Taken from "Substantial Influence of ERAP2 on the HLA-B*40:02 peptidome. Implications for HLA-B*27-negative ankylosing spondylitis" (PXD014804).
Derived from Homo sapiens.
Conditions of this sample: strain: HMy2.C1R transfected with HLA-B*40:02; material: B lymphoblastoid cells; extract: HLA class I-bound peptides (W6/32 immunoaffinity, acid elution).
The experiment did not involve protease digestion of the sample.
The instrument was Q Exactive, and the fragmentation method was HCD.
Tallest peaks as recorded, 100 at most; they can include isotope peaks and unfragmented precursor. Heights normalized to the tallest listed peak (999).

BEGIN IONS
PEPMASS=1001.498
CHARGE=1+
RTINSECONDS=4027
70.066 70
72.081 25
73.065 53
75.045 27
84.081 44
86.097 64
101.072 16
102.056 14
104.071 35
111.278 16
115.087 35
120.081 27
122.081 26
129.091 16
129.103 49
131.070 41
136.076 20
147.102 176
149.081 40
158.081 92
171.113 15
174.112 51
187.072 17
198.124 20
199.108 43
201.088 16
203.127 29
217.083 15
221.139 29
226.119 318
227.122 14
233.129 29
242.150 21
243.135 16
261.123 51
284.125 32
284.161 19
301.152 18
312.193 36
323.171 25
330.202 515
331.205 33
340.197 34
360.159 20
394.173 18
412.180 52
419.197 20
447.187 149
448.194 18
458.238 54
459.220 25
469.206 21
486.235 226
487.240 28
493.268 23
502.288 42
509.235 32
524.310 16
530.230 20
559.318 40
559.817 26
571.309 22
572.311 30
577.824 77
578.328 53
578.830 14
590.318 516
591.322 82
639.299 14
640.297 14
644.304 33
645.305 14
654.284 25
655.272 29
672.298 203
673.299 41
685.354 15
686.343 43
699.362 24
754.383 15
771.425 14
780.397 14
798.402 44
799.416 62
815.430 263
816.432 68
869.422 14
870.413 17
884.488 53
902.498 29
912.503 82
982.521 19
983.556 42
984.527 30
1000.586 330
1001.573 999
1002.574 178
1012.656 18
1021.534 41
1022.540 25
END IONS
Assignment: GEPQPYPTL, secure
Chemical formula: C46H68N10O15
Calculated monoisotopic mass: 1000.4866 Da
Backbone bonds with an ion: 5 of 8
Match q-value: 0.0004
Taxon: Homo sapiens
Neutral mass: 1000.491 Da
Peaks accounted for: 330.202 = y3, 493.268 = y4, 590.318 = y5, 815.430 = y7, 187.072 = b2, 284.125 = b3, 412.180 = b4, 509.235 = b5, 672.298 = b6, 312.193 = y3-H2O, 572.311 = y5-H2O, 798.402 = y7-NH3, 394.173 = b4-H2O, 654.284 = b6-H2O, 655.272 = b6-NH3, 644.304 = a6, 323.171 = internal PQP, 486.235 = internal PQPY, 70.066 = Imm-P, 86.097 = Imm-L/I, 101.072 = Imm-Q, 102.056 = Imm-E, 136.076 = Imm-Y, 331.205 = y3 isotope, 487.240 = internal PQPY isotope, 591.322 = y5 isotope, 645.305 = a6 isotope, 673.299 = b6 isotope, 816.432 = y7 isotope